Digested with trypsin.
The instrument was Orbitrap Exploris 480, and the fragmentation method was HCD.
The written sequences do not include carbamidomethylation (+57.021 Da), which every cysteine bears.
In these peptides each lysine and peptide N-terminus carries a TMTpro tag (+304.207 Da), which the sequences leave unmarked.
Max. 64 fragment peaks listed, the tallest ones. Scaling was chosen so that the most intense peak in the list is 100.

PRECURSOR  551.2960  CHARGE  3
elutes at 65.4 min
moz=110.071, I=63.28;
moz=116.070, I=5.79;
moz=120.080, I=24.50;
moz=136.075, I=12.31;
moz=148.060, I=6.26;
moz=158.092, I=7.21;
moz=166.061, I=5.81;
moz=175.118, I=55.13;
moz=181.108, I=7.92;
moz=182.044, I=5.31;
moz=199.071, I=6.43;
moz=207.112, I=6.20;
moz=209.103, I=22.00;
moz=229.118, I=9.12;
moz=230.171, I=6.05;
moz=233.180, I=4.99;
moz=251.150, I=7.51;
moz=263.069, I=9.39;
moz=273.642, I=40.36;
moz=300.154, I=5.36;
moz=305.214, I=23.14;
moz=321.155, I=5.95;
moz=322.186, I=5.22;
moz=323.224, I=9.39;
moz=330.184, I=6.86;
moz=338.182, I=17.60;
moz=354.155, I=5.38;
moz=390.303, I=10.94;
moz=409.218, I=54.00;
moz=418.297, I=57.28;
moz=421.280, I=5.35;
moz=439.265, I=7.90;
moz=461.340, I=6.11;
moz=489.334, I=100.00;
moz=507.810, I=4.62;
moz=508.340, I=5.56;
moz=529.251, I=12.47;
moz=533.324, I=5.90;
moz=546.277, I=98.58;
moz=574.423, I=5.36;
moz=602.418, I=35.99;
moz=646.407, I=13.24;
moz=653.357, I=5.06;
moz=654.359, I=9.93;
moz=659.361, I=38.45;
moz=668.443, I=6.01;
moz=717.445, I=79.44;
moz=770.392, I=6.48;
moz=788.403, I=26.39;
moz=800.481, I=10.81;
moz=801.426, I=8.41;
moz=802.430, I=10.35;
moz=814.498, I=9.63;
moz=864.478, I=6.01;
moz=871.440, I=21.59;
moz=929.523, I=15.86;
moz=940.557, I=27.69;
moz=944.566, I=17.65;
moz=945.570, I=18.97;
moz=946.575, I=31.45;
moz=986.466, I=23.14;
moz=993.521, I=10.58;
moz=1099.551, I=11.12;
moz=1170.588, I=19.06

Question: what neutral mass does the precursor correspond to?
1650.866 Da, from (m/z − 1.00728) × 3.

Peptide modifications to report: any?
Modified: yes (oxidation on M5).

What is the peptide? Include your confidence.
#1 LALDM[Oxidation]EIHAYR: 0.99

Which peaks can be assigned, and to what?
{"175.118": "y1", "338.182": "y2", "409.218": "y3", "546.277": "y4", "273.642": "y4++", "659.361": "y5", "330.184": "y5++", "788.403": "y6", "418.297": "b1", "489.334": "b2", "602.418": "b3", "717.445": "b4", "864.478": "b5", "993.521": "b6", "158.092": "y1-NH3", "321.155": "y2-NH3", "529.251": "y4-NH3", "770.392": "y6-H2O", "871.440": "y7-CH4SO", "986.466": "y8-CH4SO", "1099.551": "y9-CH4SO", "1170.588": "y10-CH4SO", "800.481": "b5-CH4SO", "929.523": "b6-CH4SO", "390.303": "a1", "461.340": "a2", "574.423": "a3", "181.108": "internal HA-CO", "209.103": "internal HA", "229.118": "internal LD", "251.150": "internal IH", "263.069": "internal DM[Oxidation]", "300.154": "internal ALD", "322.186": "internal IHA", "110.071": "imm H", "136.075": "imm Y", "305.214": "cleaved tag"}

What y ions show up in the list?
y1, y2, y3, y4, y5 and y6.

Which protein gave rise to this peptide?
Prelamin-A/C (LMNA, P02545), residues 367 to 377.

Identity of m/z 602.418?
Peak at m/z 602.418, assigned b3: the first 3 residues (LAL), charge 1+.